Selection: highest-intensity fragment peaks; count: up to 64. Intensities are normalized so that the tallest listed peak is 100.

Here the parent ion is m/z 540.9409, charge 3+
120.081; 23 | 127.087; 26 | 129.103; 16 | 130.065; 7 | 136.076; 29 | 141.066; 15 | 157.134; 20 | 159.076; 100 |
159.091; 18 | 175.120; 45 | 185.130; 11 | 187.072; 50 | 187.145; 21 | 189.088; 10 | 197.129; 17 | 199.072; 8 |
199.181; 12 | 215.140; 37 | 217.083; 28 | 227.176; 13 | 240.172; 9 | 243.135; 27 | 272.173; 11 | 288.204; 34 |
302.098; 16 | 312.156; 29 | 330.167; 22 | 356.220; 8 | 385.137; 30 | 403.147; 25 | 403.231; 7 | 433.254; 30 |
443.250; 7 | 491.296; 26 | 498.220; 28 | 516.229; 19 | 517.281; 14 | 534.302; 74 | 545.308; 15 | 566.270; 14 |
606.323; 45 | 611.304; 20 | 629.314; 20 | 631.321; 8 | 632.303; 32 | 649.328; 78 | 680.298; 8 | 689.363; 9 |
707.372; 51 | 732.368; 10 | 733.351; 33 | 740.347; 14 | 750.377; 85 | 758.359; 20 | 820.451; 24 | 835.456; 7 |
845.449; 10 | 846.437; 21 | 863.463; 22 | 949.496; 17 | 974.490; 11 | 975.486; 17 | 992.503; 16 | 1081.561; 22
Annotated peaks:
175.120	y_1
433.254	y_3
534.302	y_4
649.328	y_5
750.377	y_6
863.463	y_7
992.503	y_8
187.072	b_2
302.098	b_3
403.147	b_4
516.229	b_5
629.314	b_6
758.359	b_7
631.321	y_5-H2O
632.303	y_5-NH3
732.368	y_6-H2O
733.351	y_6-NH3
845.449	y_7-H2O
846.437	y_7-NH3
974.490	y_8-H2O
975.486	y_8-NH3
385.137	b_4-H2O
498.220	b_5-H2O
611.304	b_6-H2O
740.347	b_7-H2O
159.076	a_2
187.145	int. TL-CO
189.088	int. TS
197.129	int. TL-H2O
199.072	int. DT-H2O
199.181	int. LL-CO
215.140	int. TL
217.083	int. DT
227.176	int. LL
243.135	int. LE
312.156	int. DTL-H2O
330.167	int. DTL
356.220	int. LLE
443.250	int. DTLL
Possible peptides:
1) DADTLLELTDTSK(carb)R [90%]
PTMs: carbamylation on K13
Calculated mass: 1619.8002 Da
Error: +0.4 ppm
Backbone bonds with an ion: 11 of 13
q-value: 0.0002
Protein: Pantothenate synthetase (panC, A0A7H8U9A4)
Protein's organism: Enterobacter cloacae
Observed mass: 1619.801 Da
Order not fixed by the main ion series: D1-A2, S12-K13

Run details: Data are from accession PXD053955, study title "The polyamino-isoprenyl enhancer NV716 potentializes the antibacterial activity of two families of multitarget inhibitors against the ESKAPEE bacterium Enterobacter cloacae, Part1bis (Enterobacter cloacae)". Sample from Enterobacter cloacae. Proteins were proteolysed with trypsin. What were the spectra measured on? Q Exactive Plus. Charge deconvolution was applied to those fragments whose charge was readable.